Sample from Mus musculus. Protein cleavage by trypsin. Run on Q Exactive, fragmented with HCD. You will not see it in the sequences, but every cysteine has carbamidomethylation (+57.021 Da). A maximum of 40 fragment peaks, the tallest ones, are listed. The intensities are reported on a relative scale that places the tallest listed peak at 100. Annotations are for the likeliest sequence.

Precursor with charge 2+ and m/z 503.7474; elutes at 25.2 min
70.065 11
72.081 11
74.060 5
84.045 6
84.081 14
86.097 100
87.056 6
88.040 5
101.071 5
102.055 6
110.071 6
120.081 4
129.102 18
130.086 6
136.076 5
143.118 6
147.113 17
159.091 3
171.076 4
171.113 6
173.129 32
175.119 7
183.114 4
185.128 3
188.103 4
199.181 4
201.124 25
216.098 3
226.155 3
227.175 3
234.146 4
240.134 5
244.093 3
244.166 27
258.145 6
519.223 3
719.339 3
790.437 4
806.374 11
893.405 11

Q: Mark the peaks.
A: imm P = 70.065, imm K-NH3 = 84.081, imm L/I = 86.097, imm D = 88.040, y1-H2O = 129.102, y1-NH3 = 130.086, y1 = 147.113, a2 = 173.129, b2-H2O = 183.114, b2 = 201.124, y2-H2O = 226.155, y2 = 244.166, y4 = 519.223, y6 = 719.339, y7 = 806.374, y8 = 893.405

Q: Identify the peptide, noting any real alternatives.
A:
1) ISSSLCDPK (0.99)

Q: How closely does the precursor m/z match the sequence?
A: Calculated m/z 503.7473 implies an error of +0.1 ppm.

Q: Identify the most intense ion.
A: m/z 86.097 is identified as imm L/I, representing the immonium ion of leucine or isoleucine.